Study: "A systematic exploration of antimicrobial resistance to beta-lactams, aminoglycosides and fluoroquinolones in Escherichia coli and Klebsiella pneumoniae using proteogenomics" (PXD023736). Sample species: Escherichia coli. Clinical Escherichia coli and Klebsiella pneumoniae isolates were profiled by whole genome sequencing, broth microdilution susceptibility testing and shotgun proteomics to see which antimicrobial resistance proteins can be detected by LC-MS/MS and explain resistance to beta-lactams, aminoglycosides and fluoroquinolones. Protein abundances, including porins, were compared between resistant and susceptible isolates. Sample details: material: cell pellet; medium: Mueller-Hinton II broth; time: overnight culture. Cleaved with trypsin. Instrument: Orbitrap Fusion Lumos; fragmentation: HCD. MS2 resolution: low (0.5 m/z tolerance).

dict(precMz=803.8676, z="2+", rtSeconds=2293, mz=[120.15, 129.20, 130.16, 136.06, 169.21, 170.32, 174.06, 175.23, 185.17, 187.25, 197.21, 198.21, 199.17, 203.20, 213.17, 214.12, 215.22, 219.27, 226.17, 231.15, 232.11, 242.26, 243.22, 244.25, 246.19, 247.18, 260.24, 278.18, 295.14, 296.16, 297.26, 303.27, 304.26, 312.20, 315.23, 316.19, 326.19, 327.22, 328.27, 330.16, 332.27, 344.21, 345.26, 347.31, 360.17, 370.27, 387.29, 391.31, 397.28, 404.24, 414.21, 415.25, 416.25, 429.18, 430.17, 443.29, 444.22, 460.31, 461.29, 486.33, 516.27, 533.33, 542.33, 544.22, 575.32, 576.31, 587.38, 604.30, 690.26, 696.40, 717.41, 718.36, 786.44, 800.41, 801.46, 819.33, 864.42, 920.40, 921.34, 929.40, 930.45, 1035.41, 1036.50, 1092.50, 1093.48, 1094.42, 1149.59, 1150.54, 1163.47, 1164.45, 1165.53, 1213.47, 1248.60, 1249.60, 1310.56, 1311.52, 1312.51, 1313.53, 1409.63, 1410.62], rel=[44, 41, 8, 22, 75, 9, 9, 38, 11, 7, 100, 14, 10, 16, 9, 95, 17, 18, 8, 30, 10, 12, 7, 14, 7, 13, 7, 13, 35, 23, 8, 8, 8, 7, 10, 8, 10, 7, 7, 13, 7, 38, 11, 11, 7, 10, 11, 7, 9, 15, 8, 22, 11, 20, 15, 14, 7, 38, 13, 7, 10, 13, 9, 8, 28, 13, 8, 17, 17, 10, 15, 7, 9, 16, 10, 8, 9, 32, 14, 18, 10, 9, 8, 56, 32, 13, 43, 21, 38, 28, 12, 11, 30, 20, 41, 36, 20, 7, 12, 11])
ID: FM[Oxidation]VGYEM[Oxidation]LAETQR
ID confidence: 0.90
Also possible: -
Chemical formula: C69H107N17O23S2; Calculated mass: 1605.7167 Da; Precursor error: +2.4 ppm; Share of listed intensity explained: 12%; Species: Escherichia coli; Neutral mass: 1605.721 Da
Assigned peaks: 136.06 (immonium Y) | 175.23 (y1) | 295.14 (b2) | 303.27 (y2) | 387.29 (y3-NH3) | 404.24 (y3) | 516.27 (y4-NH3) | 533.33 (y4) | 587.38 (y5-NH3) | 604.30 (y5) | 717.41 (y6) | 718.36 (y6 iso1) | 864.42 (y7) | 1213.47 (y10)